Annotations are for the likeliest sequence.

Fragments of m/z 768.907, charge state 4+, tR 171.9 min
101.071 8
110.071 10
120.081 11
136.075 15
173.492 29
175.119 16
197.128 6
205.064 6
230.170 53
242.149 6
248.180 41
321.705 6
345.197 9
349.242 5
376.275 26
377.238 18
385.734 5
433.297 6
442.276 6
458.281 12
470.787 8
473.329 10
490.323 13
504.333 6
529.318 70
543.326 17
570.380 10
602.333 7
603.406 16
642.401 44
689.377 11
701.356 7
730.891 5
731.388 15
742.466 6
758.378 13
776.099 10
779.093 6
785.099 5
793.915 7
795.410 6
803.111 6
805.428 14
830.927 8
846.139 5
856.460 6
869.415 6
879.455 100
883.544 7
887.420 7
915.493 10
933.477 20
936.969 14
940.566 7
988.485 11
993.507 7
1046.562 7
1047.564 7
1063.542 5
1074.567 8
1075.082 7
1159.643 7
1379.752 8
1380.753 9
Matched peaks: {"175.119": "y1", "543.326": "y5", "731.388": "y7", "988.485": "y9", "730.891": "y11^2", "795.410": "y12^2", "830.927": "y13^2", "879.455": "y14^2", "936.969": "y15^2", "993.507": "y16^2", "345.197": "b1", "458.281": "b2", "529.318": "b3", "642.401": "b4", "883.544": "b6", "940.566": "b7", "602.333": "int(EK[TMT6plex]D)", "101.071": "imm Q", "230.170": "intact tag"}
Proposed peptide: [TMT6plex]-DLAIQLGM[Oxidation]LDPAEK[TMT6plex]DEQGMPVTAR
Confidence in the match: 99%
PTMs: a TMT 6/10/11-plex tag on the N-terminus, oxidation on M8 and a TMT 6/10/11-plex tag on K14 | Elemental formula: C126[13C]8H224N32[15N]2O43S2 | Calculated mass: 3071.6037 Da | Bond coverage: 16 of 23 | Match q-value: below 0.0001 | Measured neutral mass: 3071.599 Da
Probable second peptide in the scan: [TMT6plex]-FILPSTAFASPR, charge 2, m/z 768.44; its peaks: b2 490.323, b3 603.406, y9 933.477, y10 1046.562, y11 1159.643

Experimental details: Biological source: Sus scrofa domesticus. Recorded for this sample: strain: Large White; material: myocardial tissue. The peptides come from proteins digested with trypsin. Fragmentation was carried out by HCD, with Orbitrap Fusion as the instrument.